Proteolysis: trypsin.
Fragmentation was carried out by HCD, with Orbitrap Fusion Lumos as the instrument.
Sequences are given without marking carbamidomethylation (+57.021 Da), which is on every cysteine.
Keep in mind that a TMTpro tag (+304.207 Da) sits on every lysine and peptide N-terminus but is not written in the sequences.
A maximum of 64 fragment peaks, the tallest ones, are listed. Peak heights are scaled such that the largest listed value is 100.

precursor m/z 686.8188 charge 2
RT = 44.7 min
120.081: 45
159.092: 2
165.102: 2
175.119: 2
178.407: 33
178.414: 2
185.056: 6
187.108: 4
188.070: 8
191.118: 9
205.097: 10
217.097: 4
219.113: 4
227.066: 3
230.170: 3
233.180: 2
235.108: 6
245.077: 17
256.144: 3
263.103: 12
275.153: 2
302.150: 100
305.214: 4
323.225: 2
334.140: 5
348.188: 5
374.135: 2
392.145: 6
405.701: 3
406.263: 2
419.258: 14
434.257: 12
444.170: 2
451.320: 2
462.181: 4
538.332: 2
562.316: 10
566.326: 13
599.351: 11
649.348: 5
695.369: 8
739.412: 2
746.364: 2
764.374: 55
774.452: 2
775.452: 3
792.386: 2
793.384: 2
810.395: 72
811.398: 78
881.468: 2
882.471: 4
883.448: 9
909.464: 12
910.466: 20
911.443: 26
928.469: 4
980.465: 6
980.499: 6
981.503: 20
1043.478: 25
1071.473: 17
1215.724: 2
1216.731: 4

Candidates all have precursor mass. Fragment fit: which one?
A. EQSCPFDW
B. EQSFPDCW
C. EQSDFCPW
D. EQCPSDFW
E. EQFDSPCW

Answer: C

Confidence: 0.90
Ions assigned: 120.081 Imm-F, 159.092 Imm-W, 205.097 y1, 302.150 y2, 305.214 cleaved tag, 406.263 a1, 434.257 b1, 444.170 y3-H2O, 462.181 y3, 562.316 b2, 649.348 b3, 746.364 b4-H2O, 764.374 b4, 883.448 a5, 911.443 b5, 1043.478 a6, 1071.473 b6